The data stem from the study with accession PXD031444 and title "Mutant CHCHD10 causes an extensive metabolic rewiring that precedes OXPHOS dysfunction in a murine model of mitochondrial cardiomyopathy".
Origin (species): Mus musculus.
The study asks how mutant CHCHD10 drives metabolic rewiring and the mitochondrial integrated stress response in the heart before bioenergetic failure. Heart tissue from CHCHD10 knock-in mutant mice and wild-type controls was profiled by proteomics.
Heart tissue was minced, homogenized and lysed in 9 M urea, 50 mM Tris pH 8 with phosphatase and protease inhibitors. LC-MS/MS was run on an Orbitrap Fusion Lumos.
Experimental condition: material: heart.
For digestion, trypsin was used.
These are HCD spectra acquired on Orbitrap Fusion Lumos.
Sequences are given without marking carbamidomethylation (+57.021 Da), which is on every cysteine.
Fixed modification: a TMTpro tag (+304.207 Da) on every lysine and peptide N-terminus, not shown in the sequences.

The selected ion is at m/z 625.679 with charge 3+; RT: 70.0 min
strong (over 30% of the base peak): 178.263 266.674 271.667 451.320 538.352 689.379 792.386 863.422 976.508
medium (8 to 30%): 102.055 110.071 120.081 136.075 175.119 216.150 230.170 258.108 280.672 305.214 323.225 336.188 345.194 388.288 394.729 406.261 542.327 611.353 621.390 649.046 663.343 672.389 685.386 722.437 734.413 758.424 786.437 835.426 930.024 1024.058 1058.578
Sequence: GWDEALLTM(+15.99)SK (high, 99%)
Molecular formula: C71[13C]14H137N15[15N]4O25S | Calculated monoisotopic mass: 1874.0105 Da | Explained intensity: 46% | Backbone bonds with an ion: 8 of 10 | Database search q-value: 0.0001 | Protein's organism: Mus musculus | Observed mass: 1874.015 Da | Order not fixed by the main ion series: G1-D3
Interpreted peaks:
imm. E	102.055
intact tag	305.214
y1	451.320
y2	538.352
y7^2	542.327
y3-CH4SO	621.390
b3	663.343
y3	685.386
y4-CH4SO	722.437
y4	786.437
b4	792.386
a5	835.426
b5	863.422
b6	976.508